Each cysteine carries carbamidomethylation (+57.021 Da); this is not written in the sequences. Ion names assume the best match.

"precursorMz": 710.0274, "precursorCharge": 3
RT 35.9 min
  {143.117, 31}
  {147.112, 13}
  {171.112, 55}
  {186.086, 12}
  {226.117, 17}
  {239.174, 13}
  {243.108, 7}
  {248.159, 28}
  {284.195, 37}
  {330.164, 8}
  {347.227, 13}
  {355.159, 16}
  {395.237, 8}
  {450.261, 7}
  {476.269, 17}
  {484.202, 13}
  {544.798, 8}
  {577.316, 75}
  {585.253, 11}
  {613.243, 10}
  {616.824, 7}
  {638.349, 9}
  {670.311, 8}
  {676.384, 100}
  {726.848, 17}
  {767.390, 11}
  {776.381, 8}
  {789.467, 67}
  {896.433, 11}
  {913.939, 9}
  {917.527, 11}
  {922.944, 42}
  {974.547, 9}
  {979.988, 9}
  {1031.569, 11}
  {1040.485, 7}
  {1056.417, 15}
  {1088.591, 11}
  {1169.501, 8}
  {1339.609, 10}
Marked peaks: y1+ at 147.11 | y2+ at 248.16 | y3+ at 347.23 | y4+ at 476.27 | y5+ at 577.32 | y6+ at 676.38 | y7+ at 789.47 | y7++ at 395.24 | y8+ at 917.53 | y9+ at 974.55 | y10+ at 1031.57 | y11+ at 1088.59 | y11++ at 544.80 | y13++ at 616.82 | y18++ at 922.94 | b2+ at 171.11 | b3+ at 284.20 | b6+ at 638.35 | b7+ at 767.39 | b8+ at 896.43 | b10+ at 1040.49 | b14+ at 1339.61 | y8-H2O++ at 450.26 | y18-H2O++ at 913.94 | a2+ at 143.12 | internal GQ at 186.09 | internal PQ at 226.12 | internal GGQ at 243.11 | internal VTE at 330.16 | internal PQE at 355.16 | internal PQEE at 484.20 | internal PQEEE at 613.24
Proposed peptide: AVLPQEEEGSGGGQLVTEVTK [secure]
Theoretical neutral mass: 2127.0695 Da | Mass error: -4.3 ppm | Matched intensity: 88% | Backbone bonds with an ion: 16 of 20 | Protein match: Protein AMBP (AMBP, P02760) | Protein positions: 206-226 | Precursor neutral mass: 2127.060 Da

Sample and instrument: Sample origin: Homo sapiens. Conditions of this sample: material: urine. Protein digestion was performed with trypsin. For these spectra the fragmentation method was HCD.